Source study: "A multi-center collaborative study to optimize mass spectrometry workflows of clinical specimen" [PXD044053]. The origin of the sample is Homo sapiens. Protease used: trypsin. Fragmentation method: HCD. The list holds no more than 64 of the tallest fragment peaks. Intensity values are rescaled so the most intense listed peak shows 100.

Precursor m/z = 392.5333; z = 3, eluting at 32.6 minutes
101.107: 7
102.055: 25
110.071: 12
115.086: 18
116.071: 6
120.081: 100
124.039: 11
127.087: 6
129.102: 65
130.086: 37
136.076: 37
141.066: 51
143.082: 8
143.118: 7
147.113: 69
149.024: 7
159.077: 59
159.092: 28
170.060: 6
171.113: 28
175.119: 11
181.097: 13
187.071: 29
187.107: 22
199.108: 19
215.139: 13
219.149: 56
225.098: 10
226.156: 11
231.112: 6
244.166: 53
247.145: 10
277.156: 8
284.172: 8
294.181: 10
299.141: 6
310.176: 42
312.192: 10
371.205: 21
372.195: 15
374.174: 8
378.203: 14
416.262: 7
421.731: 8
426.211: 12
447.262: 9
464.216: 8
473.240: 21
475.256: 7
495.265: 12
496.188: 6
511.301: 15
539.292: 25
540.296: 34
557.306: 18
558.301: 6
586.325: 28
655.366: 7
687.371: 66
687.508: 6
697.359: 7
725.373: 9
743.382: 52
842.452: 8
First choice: GEFVWK[Carboxymethyl]SHK
Assignment confidence: more likely than not
Other possibilities: none close
Neutral mass: 1174.578 Da
Marked peaks: 101.11 = imm(K), 102.06 = imm(E), 110.07 = imm(H), 120.08 = imm(F), 129.10 = y1-H2O, 130.09 = y1-NH3, 147.11 = y1, 159.08 = a2, 159.09 = imm(W), 187.07 = b2, 284.17 = y2, 371.21 = y3, 372.20 = y5 2+, 421.73 = y6 2+, 495.27 = y7 2+, 539.29 = y4-H2O, 557.31 = y4, 725.37 = y5-H2O, 743.38 = y5, 842.45 = y6